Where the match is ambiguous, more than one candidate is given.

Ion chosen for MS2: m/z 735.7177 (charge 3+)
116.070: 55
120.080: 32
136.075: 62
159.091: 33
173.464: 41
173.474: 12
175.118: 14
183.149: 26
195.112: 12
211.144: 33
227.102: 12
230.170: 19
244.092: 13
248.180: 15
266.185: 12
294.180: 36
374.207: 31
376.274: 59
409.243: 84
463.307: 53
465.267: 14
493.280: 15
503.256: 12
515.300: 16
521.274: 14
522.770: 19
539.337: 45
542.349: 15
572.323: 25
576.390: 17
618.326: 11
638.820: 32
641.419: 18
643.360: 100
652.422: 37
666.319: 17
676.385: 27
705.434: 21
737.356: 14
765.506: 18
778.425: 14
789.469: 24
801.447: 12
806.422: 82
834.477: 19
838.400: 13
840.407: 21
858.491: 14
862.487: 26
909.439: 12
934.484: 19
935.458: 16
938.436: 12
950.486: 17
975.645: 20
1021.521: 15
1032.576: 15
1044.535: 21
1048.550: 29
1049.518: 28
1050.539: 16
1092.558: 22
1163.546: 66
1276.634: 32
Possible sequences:
1. (tmt)-DINAYQDNIPLYFPPVP, 99%
PTMs: a TMT 6/10/11-plex tag on the N-terminus
Elemental formula: C102[13C]4H154N21[15N]O29
Theoretical neutral mass: 2204.1357 Da
Precursor error: -2.0 ppm
Matched intensity: 40%
Bonds covered: 8 of 16
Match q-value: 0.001
Source protein: Macro domain-containing protein (CTHT_0030920, G0S469)
Residues: 219-235
Taxon: Chaetomium thermophilum
Order taken from the database: D1-N3, D7-N8, P10-F13, P14-V16
Fragment assignments: y1 = 116.070; y4 = 409.243; b3 = 572.323; b4 = 643.360; b5 = 806.422; b6 = 934.484; b8 = 1163.546; b9 = 1276.634; y3-H2O = 294.180; a5 = 778.425; internal PLY = 374.207; internal PLYF = 521.274; internal PLYFP = 618.326; imm. F = 120.080; imm. Y = 136.075; whole tag = 230.170

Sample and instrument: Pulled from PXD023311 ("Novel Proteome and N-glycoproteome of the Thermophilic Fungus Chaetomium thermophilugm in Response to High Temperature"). The sample material stems from Thermochaetoides thermophila. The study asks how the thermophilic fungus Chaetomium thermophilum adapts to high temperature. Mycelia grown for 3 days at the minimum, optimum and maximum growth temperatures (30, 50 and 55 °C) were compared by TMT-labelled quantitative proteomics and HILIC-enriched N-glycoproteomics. The sample: strain: CGMCC 3.17990; material: mycelium; medium: CCM medium; time: 3 days growth; temperature: 30, 50 and 55 °C mixed in one TMT set; fraction: 4. Protease used: trypsin. Acquisition details: instrument Q Exactive Plus, fragmentation HCD.